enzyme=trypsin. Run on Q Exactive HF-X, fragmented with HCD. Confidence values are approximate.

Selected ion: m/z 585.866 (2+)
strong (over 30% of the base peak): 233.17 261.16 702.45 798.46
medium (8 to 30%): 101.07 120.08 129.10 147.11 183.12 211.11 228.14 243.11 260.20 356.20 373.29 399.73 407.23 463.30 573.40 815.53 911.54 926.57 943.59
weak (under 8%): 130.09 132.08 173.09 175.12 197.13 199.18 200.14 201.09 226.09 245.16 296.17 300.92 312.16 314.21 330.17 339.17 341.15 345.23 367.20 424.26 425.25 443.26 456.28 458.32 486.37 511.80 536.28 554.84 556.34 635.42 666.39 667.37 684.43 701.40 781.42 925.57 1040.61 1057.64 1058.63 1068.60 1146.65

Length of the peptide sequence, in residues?
The peptide has 10 residues.

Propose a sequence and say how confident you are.
LNQLESLLIK (confident, 99%)

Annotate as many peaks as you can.
101.07 -> Q immonium, 129.10 -> y1-H2O, 130.09 -> y1-NH3, 147.11 -> y1, 200.14 -> a2, 211.11 -> b2-NH3, 228.14 -> b2, 260.20 -> y2, 312.16 -> int LES-H2O, 314.21 -> int SLL, 330.17 -> int LES, 339.17 -> b3-NH3, 356.20 -> b3, 373.29 -> y3, 443.26 -> int LESL, 463.30 -> y8-H2O²⁺, 486.37 -> y4, 573.40 -> y5, 702.45 -> y6, 781.42 -> b7-NH3, 815.53 -> y7, 926.57 -> y8-NH3, 943.59 -> y8, 1040.61 -> y9-NH3, 1057.64 -> y9
Looks chimeric with: LFIPDQIGLR/2 at m/z 586.35, with 175.12 -> y1, 261.16 -> b2, 345.23 -> y3, 458.32 -> y4, 701.40 -> y6, 798.46 -> y7, 911.54 -> y8